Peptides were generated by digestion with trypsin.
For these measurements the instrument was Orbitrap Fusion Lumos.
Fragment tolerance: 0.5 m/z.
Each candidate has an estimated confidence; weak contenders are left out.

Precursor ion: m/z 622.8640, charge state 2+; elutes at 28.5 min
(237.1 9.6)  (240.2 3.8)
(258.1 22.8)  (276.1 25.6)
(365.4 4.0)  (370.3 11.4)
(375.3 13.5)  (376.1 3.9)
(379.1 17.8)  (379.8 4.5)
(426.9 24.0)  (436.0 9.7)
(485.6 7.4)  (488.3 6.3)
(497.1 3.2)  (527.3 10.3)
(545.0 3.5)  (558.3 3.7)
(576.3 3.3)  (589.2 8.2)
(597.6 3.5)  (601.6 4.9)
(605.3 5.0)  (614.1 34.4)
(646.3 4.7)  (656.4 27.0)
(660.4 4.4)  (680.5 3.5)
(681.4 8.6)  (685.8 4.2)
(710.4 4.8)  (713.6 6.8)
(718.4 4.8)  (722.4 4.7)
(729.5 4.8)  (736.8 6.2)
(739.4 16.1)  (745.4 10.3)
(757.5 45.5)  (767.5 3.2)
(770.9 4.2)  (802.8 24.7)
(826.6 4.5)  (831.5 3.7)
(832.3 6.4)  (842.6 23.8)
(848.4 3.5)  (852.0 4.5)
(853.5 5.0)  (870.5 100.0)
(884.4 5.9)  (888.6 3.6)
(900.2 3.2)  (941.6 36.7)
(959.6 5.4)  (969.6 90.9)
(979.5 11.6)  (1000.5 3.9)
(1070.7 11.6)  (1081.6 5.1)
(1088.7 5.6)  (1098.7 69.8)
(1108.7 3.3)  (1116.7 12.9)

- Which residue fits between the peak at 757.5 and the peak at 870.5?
  Difference 113.0, in line with leucine or isoleucine (L/I) (residue mass 113.1).

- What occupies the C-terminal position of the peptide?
  Residue: lysine (K).

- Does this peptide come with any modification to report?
  No, none.

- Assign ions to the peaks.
  258.1 → y2-H2O
276.1 → y2
375.3 → y3
376.1 → y3 M+1
436.0 → b8++
488.3 → y4
527.3 → b5
589.2 → y5
614.1 → precursor-H2O++
656.4 → b6
718.4 → y6
739.4 → b7-H2O
757.5 → b7
831.5 → y7
842.6 → a8
853.5 → b8-NH3
870.5 → b8
941.6 → a9
969.6 → b9
1070.7 → a10 or y10-H2O
1081.6 → b10-NH3
1088.7 → y10
1098.7 → b10

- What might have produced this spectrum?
  RSAVIETLVEK
Reliability: 0.99